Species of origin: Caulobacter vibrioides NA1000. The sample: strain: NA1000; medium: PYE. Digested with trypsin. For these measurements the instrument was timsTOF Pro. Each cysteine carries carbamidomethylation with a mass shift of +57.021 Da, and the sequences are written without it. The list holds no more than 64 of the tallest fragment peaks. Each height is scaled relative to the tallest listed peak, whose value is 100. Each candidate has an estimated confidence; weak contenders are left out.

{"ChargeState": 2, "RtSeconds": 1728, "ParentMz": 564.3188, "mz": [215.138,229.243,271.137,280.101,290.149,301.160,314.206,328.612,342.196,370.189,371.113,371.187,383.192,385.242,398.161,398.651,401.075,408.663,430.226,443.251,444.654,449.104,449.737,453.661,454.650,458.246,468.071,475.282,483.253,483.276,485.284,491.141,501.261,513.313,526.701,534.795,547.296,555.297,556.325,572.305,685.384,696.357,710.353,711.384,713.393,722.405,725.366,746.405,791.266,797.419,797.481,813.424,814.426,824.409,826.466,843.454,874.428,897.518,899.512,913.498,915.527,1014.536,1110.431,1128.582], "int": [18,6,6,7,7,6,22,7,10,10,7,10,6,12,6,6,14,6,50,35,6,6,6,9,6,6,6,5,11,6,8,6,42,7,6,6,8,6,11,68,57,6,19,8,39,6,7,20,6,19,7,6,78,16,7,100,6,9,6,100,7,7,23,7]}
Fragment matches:
913.498	y9
814.426	y8
572.305	y6
685.384	y7
430.226	y4
501.261	y5
443.251	b4
314.206	b3
215.138	b2
556.325	b5
483.253	y5-18
Proposed peptide: TIVQ(+0.98)IAAPDAK
Certainty: secure
PTMs: deamidation on Q4
Formula: C50H86N12O17
Monoisotopic mass: 1126.6234 Da
Precursor error: -0.3 ppm
Matched intensity: 47%
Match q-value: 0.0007
Protein match: Parvulin-like PPIase (CCNA_01971, A0A0H3C975)
Position in protein: 278-288
Neutral mass: 1126.623 Da